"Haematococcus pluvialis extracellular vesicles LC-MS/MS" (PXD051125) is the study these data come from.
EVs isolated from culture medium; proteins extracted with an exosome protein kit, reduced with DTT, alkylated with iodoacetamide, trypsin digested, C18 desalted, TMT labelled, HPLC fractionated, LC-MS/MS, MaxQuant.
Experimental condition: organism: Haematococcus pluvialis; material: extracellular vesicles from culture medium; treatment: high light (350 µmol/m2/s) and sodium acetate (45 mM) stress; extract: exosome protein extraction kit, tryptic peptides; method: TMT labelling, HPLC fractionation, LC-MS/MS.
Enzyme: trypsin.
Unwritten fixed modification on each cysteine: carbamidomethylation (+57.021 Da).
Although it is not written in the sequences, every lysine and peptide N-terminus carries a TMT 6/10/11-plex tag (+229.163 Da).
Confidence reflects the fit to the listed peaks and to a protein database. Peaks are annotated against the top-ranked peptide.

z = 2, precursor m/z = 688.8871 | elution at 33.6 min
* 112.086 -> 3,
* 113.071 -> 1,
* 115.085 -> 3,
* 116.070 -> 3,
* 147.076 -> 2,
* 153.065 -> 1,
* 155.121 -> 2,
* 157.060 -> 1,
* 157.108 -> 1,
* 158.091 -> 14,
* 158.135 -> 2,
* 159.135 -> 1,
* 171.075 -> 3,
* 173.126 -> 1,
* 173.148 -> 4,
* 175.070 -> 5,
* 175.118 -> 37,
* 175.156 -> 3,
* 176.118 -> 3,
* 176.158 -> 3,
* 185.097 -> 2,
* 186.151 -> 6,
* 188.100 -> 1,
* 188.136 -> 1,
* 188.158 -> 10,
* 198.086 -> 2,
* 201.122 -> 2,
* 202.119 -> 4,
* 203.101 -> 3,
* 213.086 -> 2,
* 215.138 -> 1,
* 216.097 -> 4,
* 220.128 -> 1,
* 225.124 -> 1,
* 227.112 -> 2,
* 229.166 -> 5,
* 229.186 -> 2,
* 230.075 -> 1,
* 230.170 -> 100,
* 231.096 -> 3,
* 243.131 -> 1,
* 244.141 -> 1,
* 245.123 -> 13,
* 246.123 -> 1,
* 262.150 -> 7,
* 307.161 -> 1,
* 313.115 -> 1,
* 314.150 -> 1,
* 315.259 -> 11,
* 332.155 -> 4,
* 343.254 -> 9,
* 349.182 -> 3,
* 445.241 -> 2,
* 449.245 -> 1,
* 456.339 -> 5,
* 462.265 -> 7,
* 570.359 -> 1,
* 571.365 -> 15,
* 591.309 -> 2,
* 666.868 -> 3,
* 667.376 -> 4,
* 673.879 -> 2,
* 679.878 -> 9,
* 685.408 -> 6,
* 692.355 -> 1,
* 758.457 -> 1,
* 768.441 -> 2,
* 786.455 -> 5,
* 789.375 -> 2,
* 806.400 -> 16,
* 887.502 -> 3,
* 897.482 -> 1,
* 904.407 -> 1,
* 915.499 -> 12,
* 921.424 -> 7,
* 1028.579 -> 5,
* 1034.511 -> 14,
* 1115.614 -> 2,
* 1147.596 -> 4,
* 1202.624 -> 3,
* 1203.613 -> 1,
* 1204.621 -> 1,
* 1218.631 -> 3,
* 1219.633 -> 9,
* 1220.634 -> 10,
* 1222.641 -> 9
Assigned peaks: Imm-R-NH3 at 112.086; internal SS-CO at 147.076; internal SS-H2O at 157.060; y1-H2O at 157.108; y1-NH3 at 158.091; internal SS at 175.070; y1 at 175.118; internal NT-H2O at 198.086; internal LS at 201.122; internal TE-CO at 203.101; internal TE-H2O at 213.086; internal EL-CO at 215.138; internal NT at 216.097; internal EL-H2O at 225.124; internal DN at 230.075; cleaved tag at 230.170; internal TE at 231.096; internal EL at 243.131; y2-H2O at 244.141; y2-NH3 at 245.123; y2 at 262.150; a1 at 315.259; y3-NH3 at 332.155; b1 at 343.254; y3 at 349.182; y4-NH3 at 445.241; b2 at 456.339; y4 at 462.265; b3 at 571.365; y5 at 591.309; precursor-H2O++ at 679.878; b4 at 685.408; y6 at 692.355; a5 at 758.457; b5-H2O at 768.441; b5 at 786.455; y7-NH3 at 789.375; y7 at 806.400; a6 at 887.502; b6-H2O at 897.482; y8-NH3 at 904.407; b6 at 915.499; y8 at 921.424; b7 at 1028.579; y9 at 1034.511; b8 at 1115.614
Leading candidate: ILDNTELSSR
Confidence in the match: 90%
Modified residues: only the fixed ones | Precursor error: +6.3 ppm | Share of listed intensity explained: 75% | Measured neutral mass: 1375.760 Da | Order not fixed by the main ion series: none